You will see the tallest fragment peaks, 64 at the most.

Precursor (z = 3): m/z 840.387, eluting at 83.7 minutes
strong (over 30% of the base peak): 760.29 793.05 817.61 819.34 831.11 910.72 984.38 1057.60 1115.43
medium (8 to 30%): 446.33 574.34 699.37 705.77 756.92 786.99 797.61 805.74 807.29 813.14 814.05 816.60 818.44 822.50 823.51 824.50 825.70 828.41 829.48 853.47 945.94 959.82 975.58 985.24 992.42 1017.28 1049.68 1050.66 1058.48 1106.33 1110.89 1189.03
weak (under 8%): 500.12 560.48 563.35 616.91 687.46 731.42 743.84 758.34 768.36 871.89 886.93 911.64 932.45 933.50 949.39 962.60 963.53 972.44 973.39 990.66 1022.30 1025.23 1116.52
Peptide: unknown
Precursor neutral mass: 2518.139 Da

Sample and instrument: Taxonomy: Mus musculus. Digestion protease: trypsin. How were the spectra acquired? On LTQ Orbitrap Elite, using CID. MS2 resolution: low (0.5 m/z tolerance).